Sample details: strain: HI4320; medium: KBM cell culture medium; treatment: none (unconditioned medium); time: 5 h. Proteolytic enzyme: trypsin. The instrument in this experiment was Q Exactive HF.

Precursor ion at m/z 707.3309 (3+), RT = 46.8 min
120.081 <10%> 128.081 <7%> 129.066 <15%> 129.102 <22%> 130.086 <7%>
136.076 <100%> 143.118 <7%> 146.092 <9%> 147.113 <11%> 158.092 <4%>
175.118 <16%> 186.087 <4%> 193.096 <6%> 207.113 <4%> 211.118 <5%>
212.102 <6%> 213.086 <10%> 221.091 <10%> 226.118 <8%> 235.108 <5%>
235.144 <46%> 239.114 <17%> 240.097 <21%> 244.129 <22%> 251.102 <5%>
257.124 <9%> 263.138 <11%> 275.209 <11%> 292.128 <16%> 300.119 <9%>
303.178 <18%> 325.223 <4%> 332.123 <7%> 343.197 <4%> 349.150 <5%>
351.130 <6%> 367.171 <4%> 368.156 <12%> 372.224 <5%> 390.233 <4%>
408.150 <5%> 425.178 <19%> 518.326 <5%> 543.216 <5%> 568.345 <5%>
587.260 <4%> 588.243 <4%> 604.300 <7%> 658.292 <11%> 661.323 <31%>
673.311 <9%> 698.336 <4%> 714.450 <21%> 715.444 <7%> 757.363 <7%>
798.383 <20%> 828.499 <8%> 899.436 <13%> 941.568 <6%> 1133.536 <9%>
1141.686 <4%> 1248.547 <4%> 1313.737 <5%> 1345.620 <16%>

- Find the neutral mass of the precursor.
  In daltons, 2118.971, from (m/z − 1.00728) × 3.

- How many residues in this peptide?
  It has 19 residues.

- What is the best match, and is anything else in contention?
  QQQGYAVPDSFTHGTAEQR (prob. 99%)

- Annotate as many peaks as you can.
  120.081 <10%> [immonium F] 128.081 <7%> [?] 129.066 <15%> [?] 129.102 <22%> [?] 130.086 <7%> [?]
136.076 <100%> [immonium Y] 143.118 <7%> [?] 146.092 <9%> [?] 147.113 <11%> [?] 158.092 <4%> [y1-NH3]
175.118 <16%> [y1] 186.087 <4%> [int(QG)] 193.096 <6%> [int(GY-CO)] 207.113 <4%> [int(YA-CO)] 211.118 <5%> [?]
212.102 <6%> [?] 213.086 <10%> [int(PD)] 221.091 <10%> [int(GY)] 226.118 <8%> [?] 235.108 <5%> [int(YA)]
235.144 <46%> [?] 239.114 <17%> [b2-H2O] 240.097 <21%> [b2-NH3] 244.129 <22%> [?] 251.102 <5%> [?]
257.124 <9%> [b2] 263.138 <11%> [?] 275.209 <11%> [?] 292.128 <16%> [int(GYA)] 300.119 <9%> [int(PDS)]
303.178 <18%> [y2] 325.223 <4%> [?] 332.123 <7%> [?] 343.197 <4%> [?] 349.150 <5%> [int(QGY)]
351.130 <6%> [?] 367.171 <4%> [b3-H2O] 368.156 <12%> [b3-NH3] 372.224 <5%> [?] 390.233 <4%> [?]
408.150 <5%> [?] 425.178 <19%> [b4-NH3] 518.326 <5%> [?] 543.216 <5%> [?] 568.345 <5%> [?]
587.260 <4%> [b5-H2O] 588.243 <4%> [b5-NH3] 604.300 <7%> [y5] 658.292 <11%> [b6-H2O] 661.323 <31%> [y6]
673.311 <9%> [y12++] 698.336 <4%> [?] 714.450 <21%> [?] 715.444 <7%> [?] 757.363 <7%> [b7-H2O]
798.383 <20%> [y7] 828.499 <8%> [?] 899.436 <13%> [y8] 941.568 <6%> [?] 1133.536 <9%> [y10]
1141.686 <4%> [?] 1248.547 <4%> [y11] 1313.737 <5%> [?] 1345.620 <16%> [y12]

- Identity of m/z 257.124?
  m/z 257.124: b2, the first 2 residues (QQ), charge 1+.

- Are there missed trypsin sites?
  Zero missed sites.